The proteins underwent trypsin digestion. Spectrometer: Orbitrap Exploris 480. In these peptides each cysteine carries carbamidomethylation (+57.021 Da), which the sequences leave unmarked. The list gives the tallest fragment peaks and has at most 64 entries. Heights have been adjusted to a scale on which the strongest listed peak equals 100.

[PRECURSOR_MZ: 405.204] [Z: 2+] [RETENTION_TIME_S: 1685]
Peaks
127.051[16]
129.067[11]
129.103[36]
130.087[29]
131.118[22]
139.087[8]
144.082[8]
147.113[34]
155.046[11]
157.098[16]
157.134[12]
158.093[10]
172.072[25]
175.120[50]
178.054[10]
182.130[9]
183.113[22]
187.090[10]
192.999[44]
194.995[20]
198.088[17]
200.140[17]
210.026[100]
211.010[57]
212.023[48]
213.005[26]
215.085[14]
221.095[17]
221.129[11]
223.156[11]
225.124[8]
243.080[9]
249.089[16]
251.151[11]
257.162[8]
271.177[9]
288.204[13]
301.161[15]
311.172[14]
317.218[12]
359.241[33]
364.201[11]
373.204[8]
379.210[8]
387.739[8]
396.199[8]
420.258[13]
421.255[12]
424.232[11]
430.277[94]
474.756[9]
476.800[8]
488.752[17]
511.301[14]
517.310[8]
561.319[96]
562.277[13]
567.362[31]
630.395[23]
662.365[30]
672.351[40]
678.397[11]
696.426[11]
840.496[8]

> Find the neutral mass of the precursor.
It is 808.393 Da, since (m/z − 1.00728) × 2 gives that value.

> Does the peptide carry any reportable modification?
Yes, the following: oxidation on M1.

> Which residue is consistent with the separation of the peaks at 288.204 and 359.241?
Delta = 71.037; match: alanine (A) (residue mass 71.037).

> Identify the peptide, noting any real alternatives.
M[Oxidation]TMAALR, 99%

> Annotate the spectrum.
y1 +R at 175.12, y2 +L at 288.20, y3 +A at 359.24, y4 +A at 430.28, y5 +M at 561.32, y6 +T at 662.37, b2 +M[Oxidation]T at 249.09, y1-NH3 at 158.09, y2-NH3 at 271.18, a2 at 221.10, prec-CH4SO 2+ at 373.20, prec-H2O 2+ at 396.20

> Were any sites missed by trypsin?
Zero missed sites.